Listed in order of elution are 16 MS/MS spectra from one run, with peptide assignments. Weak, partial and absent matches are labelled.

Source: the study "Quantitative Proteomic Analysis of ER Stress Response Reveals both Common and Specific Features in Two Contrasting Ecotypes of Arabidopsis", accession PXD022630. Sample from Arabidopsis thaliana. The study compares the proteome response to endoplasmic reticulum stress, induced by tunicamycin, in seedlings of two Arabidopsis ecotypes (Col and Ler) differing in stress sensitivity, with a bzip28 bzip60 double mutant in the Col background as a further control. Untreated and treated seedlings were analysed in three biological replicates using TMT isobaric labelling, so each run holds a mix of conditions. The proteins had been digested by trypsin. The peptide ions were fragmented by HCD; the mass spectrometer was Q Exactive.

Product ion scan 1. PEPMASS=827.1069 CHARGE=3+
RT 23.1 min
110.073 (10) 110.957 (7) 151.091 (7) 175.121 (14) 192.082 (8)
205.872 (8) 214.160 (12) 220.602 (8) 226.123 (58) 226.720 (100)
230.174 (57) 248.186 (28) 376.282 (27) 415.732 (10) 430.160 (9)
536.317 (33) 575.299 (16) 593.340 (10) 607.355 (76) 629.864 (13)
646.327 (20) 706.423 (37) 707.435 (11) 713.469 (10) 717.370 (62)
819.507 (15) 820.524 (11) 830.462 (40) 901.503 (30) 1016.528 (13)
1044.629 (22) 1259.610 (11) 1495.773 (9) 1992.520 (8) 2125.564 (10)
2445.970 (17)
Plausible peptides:
1. (tmt)-ETDAAIAN(deam)GADSSPQLVAC(cam)K(tmt) as its M+2 isotope (90%)
Calculated mass: 2476.2521 Da | Intensity explained: 64% | Measured neutral mass: 2478.299 Da (M+2 peak) | Order not fixed by the main ion series: E1-D3, G9-D11, P14-Q15
What each peak is: 376.282: y1 | 536.317: y2 | 607.355: y3 | 706.423: y4 | 819.507: y5 | 1044.629: y7 | 575.299: b3 | 646.327: b4 | 717.370: b5 | 830.462: b6 | 901.503: b7 | 1016.528: b8 | 1259.610: b11 | 226.123: internal PQ | 230.174: whole tag | 707.435: y4 13C | 820.524: y5 13C

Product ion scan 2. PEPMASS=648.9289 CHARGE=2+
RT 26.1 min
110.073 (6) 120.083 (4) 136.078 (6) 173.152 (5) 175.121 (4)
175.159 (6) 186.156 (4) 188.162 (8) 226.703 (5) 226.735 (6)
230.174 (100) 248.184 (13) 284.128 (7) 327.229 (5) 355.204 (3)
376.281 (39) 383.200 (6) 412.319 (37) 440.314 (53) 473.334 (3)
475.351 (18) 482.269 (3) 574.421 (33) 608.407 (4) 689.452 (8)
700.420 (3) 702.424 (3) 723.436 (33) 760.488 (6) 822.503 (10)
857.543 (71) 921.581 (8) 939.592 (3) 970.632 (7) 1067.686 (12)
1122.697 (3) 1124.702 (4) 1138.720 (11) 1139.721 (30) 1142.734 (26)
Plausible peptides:
1. (tmt)-PLPADVVK(tmt) (99%)
Calculated mass: 1295.8219 Da | Intensity explained: 73% | Measured neutral mass: 1295.843 Da | Order not fixed by the main ion series: none
What each peak is: 376.281: y1 | 475.351: y2 | 574.421: y3 | 689.452: y4 | 760.488: y5 | 857.543: y6 | 970.632: y7 | 327.229: b1 | 440.314: b2 | 608.407: b4 | 723.436: b5 | 822.503: b6 | 921.581: b7 | 412.319: a2 | 284.128: internal PAD | 383.200: internal PADV | 482.269: internal PADVV | 230.174: whole tag

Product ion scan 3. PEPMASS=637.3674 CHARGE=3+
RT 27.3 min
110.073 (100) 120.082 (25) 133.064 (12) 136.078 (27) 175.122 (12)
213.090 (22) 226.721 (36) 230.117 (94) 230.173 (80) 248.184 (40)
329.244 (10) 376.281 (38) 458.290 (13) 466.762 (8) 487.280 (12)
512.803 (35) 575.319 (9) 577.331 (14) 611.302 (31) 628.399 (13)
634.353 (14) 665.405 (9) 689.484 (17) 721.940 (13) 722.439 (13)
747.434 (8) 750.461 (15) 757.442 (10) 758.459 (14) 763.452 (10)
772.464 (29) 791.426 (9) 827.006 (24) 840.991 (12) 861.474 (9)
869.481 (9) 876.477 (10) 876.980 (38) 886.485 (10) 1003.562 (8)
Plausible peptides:
1. (tmt)-VEVAEEPTDITVK(tmt) with a sodium ion in place of a proton (+21.982 Da); the site is not settled (90%)
Measured neutral mass: 1909.080 Da
What each peak is: 376.281: y1 | 689.484: y4 | 512.803: y7++ | 577.331: y8++ | 791.426: y12++ | 329.244: b1 | 458.290: b2 | 628.399: b4 | 757.442: b5 | 886.485: b6 | 230.173: whole tag

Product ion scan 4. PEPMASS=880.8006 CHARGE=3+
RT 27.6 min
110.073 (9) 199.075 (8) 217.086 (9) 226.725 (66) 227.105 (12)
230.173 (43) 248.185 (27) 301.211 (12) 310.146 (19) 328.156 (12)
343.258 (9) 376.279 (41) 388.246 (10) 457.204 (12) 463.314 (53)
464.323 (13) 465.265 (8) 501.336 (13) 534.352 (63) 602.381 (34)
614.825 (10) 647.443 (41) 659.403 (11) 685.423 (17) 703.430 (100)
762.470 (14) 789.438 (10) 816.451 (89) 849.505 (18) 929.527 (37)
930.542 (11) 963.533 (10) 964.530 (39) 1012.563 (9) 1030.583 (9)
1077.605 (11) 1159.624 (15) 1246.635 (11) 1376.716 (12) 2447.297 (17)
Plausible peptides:
1. (tmt)-ASLTTPETESESTLDSDIASK(tmt) (99%)
Calculated mass: 2639.3431 Da | Intensity explained: 72% | Measured neutral mass: 2639.380 Da | Order not fixed by the main ion series: P6-E7, E11-T13
What each peak is: 376.279: y1 | 463.314: y2 | 534.352: y3 | 647.443: y4 | 762.470: y5 | 849.505: y6 | 964.530: y7 | 1077.605: y8 | 301.211: b1 | 388.246: b2 | 501.336: b3 | 602.381: b4 | 703.430: b5 | 929.527: b7 | 1030.583: b8 | 1159.624: b9 | 1246.635: b10 | 1376.716: y11-H2O | 685.423: b5-H2O | 1012.563: b8-H2O | 199.075: internal ES-H2O | 217.086: internal ES | 227.105: internal PE | 310.146: internal TPE-H2O | 328.156: internal TPE | 457.204: internal PETE | 230.173: whole tag | 464.323: y2 13C | 930.542: b7 13C

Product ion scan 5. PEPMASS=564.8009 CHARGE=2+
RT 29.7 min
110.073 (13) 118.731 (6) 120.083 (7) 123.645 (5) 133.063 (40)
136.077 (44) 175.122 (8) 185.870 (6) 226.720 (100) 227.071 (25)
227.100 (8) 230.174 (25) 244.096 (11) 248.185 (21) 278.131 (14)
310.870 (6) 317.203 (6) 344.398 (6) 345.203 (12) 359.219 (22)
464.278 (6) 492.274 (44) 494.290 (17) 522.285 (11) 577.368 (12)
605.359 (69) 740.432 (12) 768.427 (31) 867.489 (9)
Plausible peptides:
1. (tmt)-DFIYVEN (99%)
Calculated mass: 1127.5702 Da | Intensity explained: 55% | Measured neutral mass: 1127.587 Da | Order not fixed by the main ion series: none
What each peak is: 133.063: y1 | 345.203: b1 | 492.274: b2 | 605.359: b3 | 768.427: b4 | 867.489: b5 | 244.096: y2-H2O | 317.203: a1 | 464.278: a2 | 577.368: a3 | 740.432: a4 | 120.083: imm. F | 136.077: imm. Y | 230.174: whole tag

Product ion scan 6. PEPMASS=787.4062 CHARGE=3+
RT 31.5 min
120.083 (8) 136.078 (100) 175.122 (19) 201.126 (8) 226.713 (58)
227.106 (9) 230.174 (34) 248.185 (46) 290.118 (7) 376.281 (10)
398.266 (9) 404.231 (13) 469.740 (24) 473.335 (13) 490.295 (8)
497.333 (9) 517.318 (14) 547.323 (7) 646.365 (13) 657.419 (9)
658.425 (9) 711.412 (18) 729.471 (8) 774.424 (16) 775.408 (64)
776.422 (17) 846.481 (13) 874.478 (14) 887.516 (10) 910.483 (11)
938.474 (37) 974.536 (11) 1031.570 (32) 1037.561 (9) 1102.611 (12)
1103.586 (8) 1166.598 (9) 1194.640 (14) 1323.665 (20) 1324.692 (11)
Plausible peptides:
1. (tmt)-M(ox)IGGGNYVEYGSLQELTQR (99%)
Calculated mass: 2359.1681 Da | Intensity explained: 66% | Measured neutral mass: 2359.197 Da | Order not fixed by the main ion series: M1-I2, G4-N6, T17-Q18
What each peak is: 175.122: y1 | 404.231: y3 | 517.318: y4 | 646.365: y5 | 774.424: y6 | 887.516: y7 | 974.536: y8 | 1031.570: y9 | 1194.640: y10 | 1323.665: y11 | 490.295: b2 | 547.323: b3 | 775.408: b6 | 938.474: b7 | 1037.561: b8 | 1166.598: b9 | 711.412: b6-CH4SO | 874.478: b7-CH4SO | 910.483: a7 | 201.126: internal SL | 136.078: imm. Y | 230.174: whole tag | 776.422: b6 13C

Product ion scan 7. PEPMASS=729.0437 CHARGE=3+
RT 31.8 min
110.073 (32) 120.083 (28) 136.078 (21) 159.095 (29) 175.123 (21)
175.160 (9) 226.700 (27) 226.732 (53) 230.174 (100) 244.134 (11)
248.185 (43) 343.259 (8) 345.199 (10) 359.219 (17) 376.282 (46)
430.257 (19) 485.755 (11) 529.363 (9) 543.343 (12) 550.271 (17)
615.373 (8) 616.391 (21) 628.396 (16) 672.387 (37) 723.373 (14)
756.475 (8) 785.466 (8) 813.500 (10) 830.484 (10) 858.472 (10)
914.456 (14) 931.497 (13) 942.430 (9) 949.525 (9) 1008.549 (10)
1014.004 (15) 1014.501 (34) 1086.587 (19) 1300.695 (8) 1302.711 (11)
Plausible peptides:
1. (tmt)-EALEWLDENQNSEK(tmt) + a sodium ion in place of a proton (+21.982 Da) (site open) (90%)
Measured neutral mass: 2184.109 Da
What each peak is: 376.282: y1 | 485.755: y6++ | 550.271: y7++ | 359.219: b1 | 430.257: b2 | 543.343: b3 | 672.387: b4 | 858.472: b5 | 1086.587: b7 | 830.484: a5 | 723.373: precursor-NH3+++ | 159.095: imm. W | 230.174: whole tag

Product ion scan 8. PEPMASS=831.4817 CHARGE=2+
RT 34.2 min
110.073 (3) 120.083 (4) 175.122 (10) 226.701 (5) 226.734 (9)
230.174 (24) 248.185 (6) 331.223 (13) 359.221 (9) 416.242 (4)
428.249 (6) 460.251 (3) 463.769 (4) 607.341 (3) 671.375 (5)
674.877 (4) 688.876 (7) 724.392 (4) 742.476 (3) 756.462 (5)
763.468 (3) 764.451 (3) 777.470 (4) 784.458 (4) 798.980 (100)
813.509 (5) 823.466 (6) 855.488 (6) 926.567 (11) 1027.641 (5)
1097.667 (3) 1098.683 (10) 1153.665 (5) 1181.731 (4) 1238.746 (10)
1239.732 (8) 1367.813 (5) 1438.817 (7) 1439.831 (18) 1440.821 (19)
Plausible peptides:
1. (tmt)-EGM(ox)ATLAALNVLGR as its M+1 isotope (99%)
Calculated mass: 1659.9181 Da | Intensity explained: 61% | Measured neutral mass: 1660.949 Da (M+1 peak) | Order not fixed by the main ion series: T5-L6, A8-G13
What each peak is: 175.122: y1 | 742.476: y7 | 813.509: y8 | 1027.641: y10 | 1098.683: y11 | 359.221: b1 | 416.242: b2 | 1181.731: y12-CH4SO | 1238.746: y13-CH4SO | 671.375: b5-CH4SO | 784.458: b6-CH4SO | 855.488: b7-CH4SO | 1153.665: b10-CH4SO | 331.223: a1 | 798.980: precursor-CH4SO++ | 230.174: whole tag | 1239.732: y13-CH4SO 13C

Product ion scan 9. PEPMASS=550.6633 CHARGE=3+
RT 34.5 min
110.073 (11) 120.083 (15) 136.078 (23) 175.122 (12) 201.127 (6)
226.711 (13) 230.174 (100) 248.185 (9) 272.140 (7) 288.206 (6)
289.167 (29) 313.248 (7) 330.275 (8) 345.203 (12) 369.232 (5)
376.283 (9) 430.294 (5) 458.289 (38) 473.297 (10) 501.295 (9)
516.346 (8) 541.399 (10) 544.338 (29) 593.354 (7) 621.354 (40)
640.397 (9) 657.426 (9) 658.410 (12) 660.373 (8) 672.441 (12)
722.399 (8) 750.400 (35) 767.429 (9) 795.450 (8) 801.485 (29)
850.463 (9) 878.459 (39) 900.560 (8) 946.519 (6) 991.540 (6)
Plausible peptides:
1. (tmt)-LDLSPVPDTIPPR as its M+1 isotope (85%)
Calculated mass: 1647.9399 Da | Intensity explained: 30% | Measured neutral mass: 1648.968 Da (M+1 peak) | Order not fixed by the main ion series: L1-D2, L3-S4, P5-V6, P7-I10
What each peak is: 175.122: y1 | 369.232: y3 | 795.450: y7 | 458.289: b2 | 658.410: b4 | 640.397: b4-H2O | 430.294: a2 | 230.174: whole tag

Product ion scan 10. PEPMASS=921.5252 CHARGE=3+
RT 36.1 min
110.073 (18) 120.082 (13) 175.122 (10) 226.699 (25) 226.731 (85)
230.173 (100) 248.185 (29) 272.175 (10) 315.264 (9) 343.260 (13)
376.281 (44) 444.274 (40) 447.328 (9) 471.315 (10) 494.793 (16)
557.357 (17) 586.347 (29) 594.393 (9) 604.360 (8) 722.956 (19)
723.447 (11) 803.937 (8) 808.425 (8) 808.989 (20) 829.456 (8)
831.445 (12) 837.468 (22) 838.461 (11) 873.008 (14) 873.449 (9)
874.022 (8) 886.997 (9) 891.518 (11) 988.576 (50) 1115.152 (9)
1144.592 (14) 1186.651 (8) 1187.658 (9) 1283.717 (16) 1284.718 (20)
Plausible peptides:
1. (tmt)-LQDGWLSN(deam)GDK(tmt)VPPAEFAK(tmt) as its M+2 isotope (90%)
Calculated mass: 2759.5103 Da | Intensity explained: 53% | Source protein: Peptidyl-prolyl cis-trans isomerase (At1g26550, A0A178WE75) | Residues: 63-81 | Measured neutral mass: 2761.554 Da (M+2 peak) | Order not fixed by the main ion series: G4-W5, L6-N8, G9-D10, P14-A15
What each peak is: 376.281: y1 | 447.328: y2 | 594.393: y3 | 723.447: y4 | 891.518: y6 | 988.576: y7 | 494.793: y7++ | 722.956: y9++ | 808.989: y11++ | 343.260: b1 | 471.315: b2 | 586.347: b3 | 829.456: b5 | 1144.592: b8 | 837.468: b11++ | 886.997: b12++ | 315.264: a1 | 120.082: imm. F | 230.173: whole tag

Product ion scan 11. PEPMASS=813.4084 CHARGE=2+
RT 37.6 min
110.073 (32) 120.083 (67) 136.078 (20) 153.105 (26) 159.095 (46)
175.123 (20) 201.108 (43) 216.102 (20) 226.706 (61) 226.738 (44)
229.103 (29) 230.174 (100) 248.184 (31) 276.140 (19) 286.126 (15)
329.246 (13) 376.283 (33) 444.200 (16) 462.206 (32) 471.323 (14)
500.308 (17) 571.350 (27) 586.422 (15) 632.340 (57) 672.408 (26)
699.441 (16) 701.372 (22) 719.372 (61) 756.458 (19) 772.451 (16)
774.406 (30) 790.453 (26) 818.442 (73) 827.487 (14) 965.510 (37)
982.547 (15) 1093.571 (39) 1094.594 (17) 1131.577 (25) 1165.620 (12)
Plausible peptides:
1. (tmt)-GMVDSVFQAPMGTG (90%)
Calculated mass: 1624.7792 Da | Intensity explained: 44% | Measured neutral mass: 1624.802 Da | Order not fixed by the main ion series: G1-D4, P10-G14
What each peak is: 462.206: y5 | 632.340: b4 | 719.372: b5 | 818.442: b6 | 965.510: b7 | 1093.571: b8 | 216.102: y3-H2O | 444.200: y5-H2O | 790.453: a6 | 286.126: internal PMG | 120.083: imm. F | 230.174: whole tag

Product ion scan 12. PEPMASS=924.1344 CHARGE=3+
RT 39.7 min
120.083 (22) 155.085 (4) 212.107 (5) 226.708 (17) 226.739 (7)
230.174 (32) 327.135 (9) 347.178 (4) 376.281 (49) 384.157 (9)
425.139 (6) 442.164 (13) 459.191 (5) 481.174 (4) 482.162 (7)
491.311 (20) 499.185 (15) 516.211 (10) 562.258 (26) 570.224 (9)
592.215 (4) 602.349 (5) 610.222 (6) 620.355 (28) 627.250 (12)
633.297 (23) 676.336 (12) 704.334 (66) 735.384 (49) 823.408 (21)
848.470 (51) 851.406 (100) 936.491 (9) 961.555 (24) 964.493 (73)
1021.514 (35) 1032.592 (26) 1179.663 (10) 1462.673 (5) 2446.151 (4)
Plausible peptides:
1. (tmt)-GC(cam)DAAFIGPNDDQFAILDEDK(tmt) as its M+1 isotope (95%)
Calculated mass: 2768.3369 Da | Intensity explained: 88% | Measured neutral mass: 2769.381 Da (M+1 peak) | Order not fixed by the main ion series: G1-D3, P9-D12
What each peak is: 376.281: y1 | 491.311: y2 | 620.355: y3 | 735.384: y4 | 848.470: y5 | 961.555: y6 | 1032.592: y7 | 1179.663: y8 | 562.258: b3 | 633.297: b4 | 704.334: b5 | 851.406: b6 | 964.493: b7 | 1021.514: b8 | 1462.673: b12 | 602.349: y3-H2O | 676.336: a5 | 823.408: a6 | 936.491: a7 | 155.085: internal GP | 212.107: internal PN | 327.135: internal PND | 347.178: internal QFA | 384.157: internal GPND | 442.164: internal PNDD | 570.224: internal PNDDQ | 120.083: imm. F | 230.174: whole tag

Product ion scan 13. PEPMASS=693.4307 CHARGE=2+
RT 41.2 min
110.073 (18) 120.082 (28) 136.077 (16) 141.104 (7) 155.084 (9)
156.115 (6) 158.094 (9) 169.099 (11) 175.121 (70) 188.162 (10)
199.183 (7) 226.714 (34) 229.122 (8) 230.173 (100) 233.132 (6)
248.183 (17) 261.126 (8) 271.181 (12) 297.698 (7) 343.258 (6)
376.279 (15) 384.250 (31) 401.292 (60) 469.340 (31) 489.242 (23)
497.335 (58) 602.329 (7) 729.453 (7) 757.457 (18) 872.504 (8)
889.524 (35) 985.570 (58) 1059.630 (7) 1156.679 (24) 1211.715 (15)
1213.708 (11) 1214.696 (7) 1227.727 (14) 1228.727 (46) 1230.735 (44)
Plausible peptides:
1. (tmt)-PGLPYLDIIR (99%)
Calculated mass: 1384.8281 Da | Intensity explained: 63% | Measured neutral mass: 1384.847 Da | Order not fixed by the main ion series: P4-Y5, L6-D7
What each peak is: 175.121: y1 | 401.292: y3 | 889.524: y7 | 1059.630: y9 | 384.250: b2 | 497.335: b3 | 757.457: b5 | 985.570: b7 | 158.094: y1-NH3 | 271.181: y2-NH3 | 872.504: y7-NH3 | 469.340: a3 | 729.453: a5 | 229.122: internal LD | 233.132: internal PY-CO | 261.126: internal PY | 489.242: internal PYLD | 602.329: internal PYLDI | 136.077: imm. Y | 230.173: whole tag

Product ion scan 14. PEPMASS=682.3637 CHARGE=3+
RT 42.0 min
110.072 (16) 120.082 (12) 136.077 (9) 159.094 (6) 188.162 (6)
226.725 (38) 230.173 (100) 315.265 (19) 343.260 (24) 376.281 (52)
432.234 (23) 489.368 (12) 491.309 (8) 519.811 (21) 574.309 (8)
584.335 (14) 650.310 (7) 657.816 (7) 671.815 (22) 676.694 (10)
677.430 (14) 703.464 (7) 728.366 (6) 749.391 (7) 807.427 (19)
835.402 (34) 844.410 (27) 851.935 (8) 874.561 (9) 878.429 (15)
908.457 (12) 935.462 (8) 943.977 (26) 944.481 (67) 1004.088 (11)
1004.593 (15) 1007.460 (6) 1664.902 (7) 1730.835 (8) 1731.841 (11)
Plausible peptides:
1. (tmt)-SDMSVEEAIELVDK(tmt) with a sodium ion in place of a proton (+21.982 Da) (unlocalised) (90%)
Measured neutral mass: 2044.069 Da
What each peak is: 376.281: y1 | 491.309: y2 | 703.464: y4 | 519.811: y7++ | 584.335: y8++ | 807.427: y12++ | 432.234: b2 | 650.310: b4 | 878.429: b6 | 1007.460: b7 | 676.694: precursor-NH3+++ | 230.173: whole tag

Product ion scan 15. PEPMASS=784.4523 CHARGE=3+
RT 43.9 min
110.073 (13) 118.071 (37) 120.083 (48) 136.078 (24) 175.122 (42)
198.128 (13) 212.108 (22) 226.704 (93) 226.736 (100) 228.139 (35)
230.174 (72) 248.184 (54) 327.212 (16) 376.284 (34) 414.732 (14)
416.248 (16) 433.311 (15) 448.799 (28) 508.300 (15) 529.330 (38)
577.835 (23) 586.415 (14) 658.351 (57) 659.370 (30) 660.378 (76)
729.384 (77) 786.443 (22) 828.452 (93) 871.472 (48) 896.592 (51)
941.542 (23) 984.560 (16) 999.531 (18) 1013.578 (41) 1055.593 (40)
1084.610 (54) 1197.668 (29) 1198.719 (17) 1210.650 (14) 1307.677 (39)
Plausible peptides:
1. (tmt)-QNAN(deam)AVLNVIANLQQQNLR (55%)
2. (tmt)-QN(deam)ANAVLNVIANLQQQNLR (30%)
3. (tmt)-Q(deam)NANAVLNVIANLQQQNLR (10%)
The peaks do not settle the modification site.
Source protein: Aspartyl protease AED3 (AED3, O04496) | Residues: 413-431 | Measured neutral mass: 2350.335 Da
What each peak is, taking the likeliest candidate: 175.122: y1 | 786.443: y6 | 1013.578: y8 | 1084.610: y9 | 1197.668: y10 | 658.351: b4 | 729.384: b5 | 828.452: b6 | 941.542: b7 | 1055.593: b8 | 327.212: internal VLN | 230.174: whole tag

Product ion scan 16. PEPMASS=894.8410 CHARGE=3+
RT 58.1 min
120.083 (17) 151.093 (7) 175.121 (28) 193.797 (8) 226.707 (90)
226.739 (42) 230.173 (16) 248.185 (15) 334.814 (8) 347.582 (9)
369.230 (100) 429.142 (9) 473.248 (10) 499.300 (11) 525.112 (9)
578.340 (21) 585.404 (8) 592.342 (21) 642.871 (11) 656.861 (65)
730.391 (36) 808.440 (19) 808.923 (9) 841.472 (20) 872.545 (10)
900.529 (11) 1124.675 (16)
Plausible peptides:
1. TK(tmt)ESPGAPWEFVGLLPLFDPPR (90%)
Calculated mass: 2681.4420 Da | Intensity explained: 59% | Measured neutral mass: 2681.501 Da | Order not fixed by the main ion series: T1-K2, E3-A7, P16-D19
What each peak is: 175.121: y1 | 369.230: y3 | 841.472: y7 | 1124.675: y10 | 230.173: b2++ | 900.529: b7 | 499.300: b8++ | 592.342: b9++ | 656.861: b10++ | 730.391: b11++ | 808.440: b13++ | 473.248: internal PLFD | 120.083: imm. F